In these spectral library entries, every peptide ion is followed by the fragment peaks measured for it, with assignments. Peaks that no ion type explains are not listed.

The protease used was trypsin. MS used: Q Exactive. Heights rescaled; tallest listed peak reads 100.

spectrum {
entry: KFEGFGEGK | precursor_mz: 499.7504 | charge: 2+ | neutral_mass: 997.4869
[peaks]
101.1074 : 6 a1; 102.0551 : 7 imm(E); 120.0807 : 27 imm(F); 129.1021 : 100 y1-H2O; 130.0861 : 17 y1-NH3;
147.1123 : 14 y1; 186.1236 : 7 y2-H2O; 187.0714 : 11 internal EG; 204.1335 : 31 y2; 205.0967 : 4 internal GF;
249.1216 : 6 internal FE-CO; 276.1695 : 3 b2; 277.1165 : 3 internal FE; 315.1650 : 7 y3-H2O; 333.1772 : 4 y3;
334.1388 : 11 internal FEG; 372.1879 : 12 y4-H2O; 390.1974 : 16 y4; 391.1577 : 3 internal EGFG; 537.2628 : 6 y5;
594.2851 : 17 y6; 705.3142 : 9 y7-H2O; 723.3241 : 12 y7; 870.3950 : 13 y8
}
Probability correct: 0.99

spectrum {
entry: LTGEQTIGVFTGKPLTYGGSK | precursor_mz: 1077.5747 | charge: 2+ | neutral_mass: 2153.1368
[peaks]
101.0709 : 7 imm(Q); 120.0800 : 5 imm(F); 129.1019 : 23 y1-H2O; 147.1122 : 4 y1; 186.1237 : 5 internal GK;
187.0705 : 7 internal GE; 187.1436 : 7 a2; 215.1385 : 8 b2; 234.1438 : 7 y2; 258.1074 : 5 internal EQ;
288.1183 : 8 internal TGE; 291.1656 : 5 y3; 315.1281 : 15 internal GEQ; 348.1872 : 18 y4; 373.2090 : 4 a4;
383.1916 : 4 b4-H2O; 401.2021 : 5 b4; 416.1787 : 9 internal TGEQ; 511.2480 : 17 y5; 594.2823 : 4 y6-H2O;
612.2957 : 41 y6; 804.4163 : 4 y8-H2O; 822.4297 : 100 y8; 950.5178 : 5 y9; 1007.5421 : 9 y10;
1108.5995 : 6 y11; 1255.6538 : 19 y12; 1354.7388 : 6 y13; 1411.7395 : 53 y14
}
Probability correct: 0.99

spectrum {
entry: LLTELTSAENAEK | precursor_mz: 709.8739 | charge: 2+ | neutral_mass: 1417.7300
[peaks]
102.0551 : 11 imm(E); 129.1025 : 16 y1-H2O; 130.0862 : 8 y1-NH3; 147.1130 : 13 y1; 197.1286 : 9 internal LT-H2O;
199.1807 : 100 a2; 203.1028 : 27 internal TE-CO; 213.0868 : 5 internal TE-H2O; 215.1399 : 22 internal LT; 227.1756 : 65 b2;
231.0977 : 59 internal TE; 243.1339 : 6 internal EL; 258.1443 : 4 y2-H2O; 276.1566 : 6 y2; 310.2118 : 18 b3-H2O;
315.1299 : 10 internal AEN; 326.1692 : 19 internal LTE-H2O; 328.2239 : 13 b3; 344.1818 : 22 internal LTE; 347.1926 : 14 y3;
429.2735 : 4 a4; 439.2547 : 13 b4-H2O; 444.2104 : 4 y4-NH3; 457.2667 : 7 b4; 461.2366 : 30 y4;
590.2775 : 14 y5; 661.3128 : 20 y6; 748.3480 : 53 y7; 849.3933 : 93 y8; 962.4859 : 49 y9;
1074.5028 : 4 y10-NH3; 1192.5687 : 27 y11
}
Probability correct: 0.99

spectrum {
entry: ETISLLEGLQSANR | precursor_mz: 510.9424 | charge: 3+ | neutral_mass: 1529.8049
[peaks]
102.0552 : 27 a1; 173.1279 : 27 internal IS-CO; 175.1185 : 32 y1; 183.1122 : 10 internal IS-H2O; 187.0710 : 8 internal EG;
201.1230 : 27 internal IS; 213.0862 : 19 b2-H2O; 215.1384 : 14 internal TI; 231.0968 : 7 b2; 243.1329 : 14 internal LE;
272.1349 : 16 y2-NH3; 289.1611 : 12 y2; 300.1545 : 14 internal LEG; 326.1732 : 12 b3-H2O; 343.1717 : 7 y3-NH3;
360.1978 : 29 y3; 413.2016 : 29 b4-H2O; 430.2033 : 9 y4-NH3; 447.2297 : 100 y4; 526.2853 : 15 b5-H2O;
557.2772 : 41 y5-H2O; 558.2623 : 45 y5-NH3; 575.2882 : 84 y5; 639.3707 : 7 b6-H2O; 688.3718 : 9 y6;
745.3933 : 52 y7; 856.4276 : 7 y8-H2O; 874.4318 : 33 y8; 987.5211 : 8 y9
}
Probability correct: 0.99

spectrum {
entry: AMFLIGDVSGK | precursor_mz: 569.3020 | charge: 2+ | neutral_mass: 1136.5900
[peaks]
120.0805 : 100 imm(F); 129.1021 : 15 y1-H2O; 130.0858 : 7 y1-NH3; 147.1122 : 12 y1; 175.0894 : 51 a2;
187.1068 : 7 y2-NH3; 199.1804 : 7 internal LI-CO; 203.0845 : 51 b2; 204.1339 : 17 y2; 227.1756 : 2 internal LI;
233.1642 : 29 internal FL-CO; 251.1209 : 4 internal MF-CO; 261.1581 : 19 internal FL; 272.1225 : 3 internal GDV; 279.1144 : 2 internal MF;
286.1390 : 11 internal IGD; 291.1658 : 47 y3; 302.1321 : 2 internal DVS; 350.1520 : 22 b3; 385.2080 : 2 internal IGDV;
390.2332 : 21 y4; 399.2252 : 3 internal LIGD; 505.2606 : 3 y5; 562.2809 : 46 y6; 675.3656 : 49 y7;
788.4439 : 19 y8; 935.5187 : 8 y9
}
Probability correct: 0.99